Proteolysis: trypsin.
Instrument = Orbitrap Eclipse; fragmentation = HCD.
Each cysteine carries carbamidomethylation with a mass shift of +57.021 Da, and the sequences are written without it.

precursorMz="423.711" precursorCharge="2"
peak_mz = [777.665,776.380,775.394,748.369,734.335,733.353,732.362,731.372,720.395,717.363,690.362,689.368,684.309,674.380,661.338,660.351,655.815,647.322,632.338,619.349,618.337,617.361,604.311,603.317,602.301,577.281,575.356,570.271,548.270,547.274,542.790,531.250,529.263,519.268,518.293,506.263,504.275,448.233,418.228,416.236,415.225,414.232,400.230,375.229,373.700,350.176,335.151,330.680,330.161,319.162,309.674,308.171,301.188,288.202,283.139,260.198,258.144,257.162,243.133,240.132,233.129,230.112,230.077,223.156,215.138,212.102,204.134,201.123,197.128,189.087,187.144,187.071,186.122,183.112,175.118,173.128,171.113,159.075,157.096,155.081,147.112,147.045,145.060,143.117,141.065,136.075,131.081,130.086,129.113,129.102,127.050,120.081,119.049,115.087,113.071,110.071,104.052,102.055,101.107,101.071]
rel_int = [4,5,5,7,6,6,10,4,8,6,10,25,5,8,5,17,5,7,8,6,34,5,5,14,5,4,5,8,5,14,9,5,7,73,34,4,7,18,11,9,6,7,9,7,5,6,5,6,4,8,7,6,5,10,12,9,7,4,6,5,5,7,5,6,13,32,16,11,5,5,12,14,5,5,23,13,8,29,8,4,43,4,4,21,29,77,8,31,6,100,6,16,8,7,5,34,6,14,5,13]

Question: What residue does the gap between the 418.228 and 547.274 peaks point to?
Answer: A difference of 129.046 is observed; it matches glutamate (E), residue mass 129.043.

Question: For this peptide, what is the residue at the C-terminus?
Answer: Lysine, K.

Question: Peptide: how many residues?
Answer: Its length is 8 residues.

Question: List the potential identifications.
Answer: ADIEVDGK
Confidence: 0.99

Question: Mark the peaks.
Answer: imm. K = 101.107; imm. E = 102.055; y1-H2O = 129.102; y1-NH3 = 130.086; y1 = 147.112; a2 = 159.075; y2-H2O = 186.122; b2 = 187.071; y2 = 204.134; y3 = 319.162; y6^2 = 330.680; y4 = 418.228; y5-H2O = 529.263; y5 = 547.274; y6 = 660.351; y7 = 775.394

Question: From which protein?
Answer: Transforming protein RhoA-like protein (H671_4g12612, A0A061I739), residues 69 to 76 (other genes whose proteins hold it: 3).

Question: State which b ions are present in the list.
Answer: b2.

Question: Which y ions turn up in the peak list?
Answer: y1, y2, y3, y4, y5, y6 and y7.